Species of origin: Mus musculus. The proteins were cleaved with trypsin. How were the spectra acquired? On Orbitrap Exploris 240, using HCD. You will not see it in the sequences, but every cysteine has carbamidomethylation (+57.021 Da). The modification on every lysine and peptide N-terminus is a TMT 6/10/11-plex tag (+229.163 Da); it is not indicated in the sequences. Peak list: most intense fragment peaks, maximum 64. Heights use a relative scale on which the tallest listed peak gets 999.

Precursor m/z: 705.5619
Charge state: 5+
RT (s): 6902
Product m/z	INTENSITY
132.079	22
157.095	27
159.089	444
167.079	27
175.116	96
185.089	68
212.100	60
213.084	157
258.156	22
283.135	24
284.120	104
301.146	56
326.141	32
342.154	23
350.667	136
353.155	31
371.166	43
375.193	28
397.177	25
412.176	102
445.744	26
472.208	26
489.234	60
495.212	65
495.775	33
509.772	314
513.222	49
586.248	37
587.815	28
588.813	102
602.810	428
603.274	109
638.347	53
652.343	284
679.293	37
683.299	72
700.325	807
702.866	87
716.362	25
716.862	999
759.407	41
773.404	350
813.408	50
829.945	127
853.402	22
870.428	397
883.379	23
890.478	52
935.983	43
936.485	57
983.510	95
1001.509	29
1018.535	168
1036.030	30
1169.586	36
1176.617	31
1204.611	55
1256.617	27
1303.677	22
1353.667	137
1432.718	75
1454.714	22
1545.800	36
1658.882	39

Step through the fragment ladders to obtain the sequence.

With a charge of 5+, the precursor at m/z 705.5619 amounts to 3522.773 Da as a neutral molecule.

With water plus a proton (19.018) as the starting point, the y ladder from the C-terminus reads:
y1 175.116: +156.098 = R
y3 375.193: +200.077 = a gap that fits A + E (order open)
y4 489.234: +114.041 = N
y5 603.274: +114.040 = N
y6 700.325: +97.051 = P
y7 813.408: +113.083 = L/I
y8 870.428: +57.020 = G
y9 983.510: +113.082 = L/I
y10 1169.586: +186.076 = W
y11 1256.617: +87.031 = S
y12 1353.667: +97.050 = P
y13 1454.714: +101.047 = T
Final y -> MH+: 2069.07 = an unread stretch

Starting from a proton (1.007), the b series reads from the N-terminus:
b ion 890.478: +889.471 = an unread stretch
b ion 1018.535: +128.057 = Q
b ion 1204.611: +186.076 = W
b ion 1303.677: +99.066 = V
b ion 1432.718: +129.041 = E
b ion 1545.800: +113.082 = L/I
b ion 1658.882: +113.082 = L/I

Given the precursor mass, the b ion at 1658.882 and the y ion at 1454.714 break bonds that are 411.19 apart: an unread stretch

These singly charged ions give only part of the sequence: <gap 889.471>QWVELL<gap 411.19>TPSWLGLPNN<gap 200.077>R. L = Leu or Ile.

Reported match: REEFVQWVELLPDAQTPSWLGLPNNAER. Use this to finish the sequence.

[TMT6plex]-REEFV weighs 889.486, for the gap of 889.471.
PDAQ weighs 411.175, for the gap of 411.19.
AE weighs 200.080, for the gap of 200.077.
The peptide's calculated mass is 3522.810 Da.

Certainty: 99%
Peak labels: 157.095 = int PS-CO, 159.089 = immonium W, 167.079 = int PS-H2O, 175.116 = y(1), 185.089 = int PS, 212.100 = int PN, 213.084 = int PD, 258.156 = b(2)++, 283.135 = int AQT-H2O, 284.120 = int PDA, 301.146 = int AQT, 326.141 = int PNN, 342.154 = y(6)-NH3++, 350.667 = y(6)++, 353.155 = int PSW-H2O, 371.166 = int PSW, 375.193 = y(3), 397.177 = int PNNA, 412.176 = int PDAQ, 445.744 = b(5)++, 472.208 = y(4)-NH3, 489.234 = y(4), 509.772 = b(6)++, 513.222 = int PDAQT, 586.248 = y(5)-NH3, 602.810 = b(7)++, 603.274 = y(5), 652.343 = b(8)++, 683.299 = y(6)-NH3, 700.325 = y(6), 716.862 = b(9)++, 773.404 = b(10)++, 813.408 = y(7), 829.945 = b(11)++, 853.402 = y(8)-NH3, 870.428 = y(8), 890.478 = b(5), 935.983 = b(13)++, 936.485 = b(13)++ iso1, 983.510 = y(9), 1001.509 = b(6)-NH3, 1018.535 = b(6), 1169.586 = y(10), 1176.617 = a(7), 1204.611 = b(7), 1256.617 = y(11), 1303.677 = b(8), 1353.667 = y(12), 1432.718 = b(9), 1454.714 = y(13), 1545.800 = b(10), 1658.882 = b(11)